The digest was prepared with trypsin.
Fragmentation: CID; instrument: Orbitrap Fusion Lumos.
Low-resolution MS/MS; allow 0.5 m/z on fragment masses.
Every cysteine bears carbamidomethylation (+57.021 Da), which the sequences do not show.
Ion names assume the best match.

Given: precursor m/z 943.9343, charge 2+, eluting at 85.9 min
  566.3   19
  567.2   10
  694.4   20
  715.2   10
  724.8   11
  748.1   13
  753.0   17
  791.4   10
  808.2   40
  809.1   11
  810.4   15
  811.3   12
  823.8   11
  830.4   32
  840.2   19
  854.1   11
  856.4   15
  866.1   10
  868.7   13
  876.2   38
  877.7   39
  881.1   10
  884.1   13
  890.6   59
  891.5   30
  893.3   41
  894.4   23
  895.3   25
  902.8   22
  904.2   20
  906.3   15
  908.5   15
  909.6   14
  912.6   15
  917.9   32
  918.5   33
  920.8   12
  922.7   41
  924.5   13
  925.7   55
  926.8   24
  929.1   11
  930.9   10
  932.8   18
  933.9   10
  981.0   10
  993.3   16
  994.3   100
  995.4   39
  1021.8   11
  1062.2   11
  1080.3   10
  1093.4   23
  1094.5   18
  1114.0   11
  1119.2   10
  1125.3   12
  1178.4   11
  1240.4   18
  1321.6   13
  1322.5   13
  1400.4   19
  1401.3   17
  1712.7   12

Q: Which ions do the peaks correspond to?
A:
994.3 → y7
893.3 → b7
808.2 → y6
995.4 → y7+i
830.4 → y12(2+)
894.4 → b7+i
1093.4 → y8
694.4 → y5
1400.4 → y10
566.3 → y4
1094.5 → y8+i
1240.4 → y9
1401.3 → y10+i
1321.6 → b10
1712.7 → b13
809.1 → y6+i
791.4 → y6-17

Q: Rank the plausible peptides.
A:
- LNVCCFVWNQYEVR | secure, 99%

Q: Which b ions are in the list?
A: b7, b10 and b13.

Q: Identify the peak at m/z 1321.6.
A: Ion b10 is the peak at m/z 1321.6: the first 10 residues (LNVCCFVWNQ), charge 1+.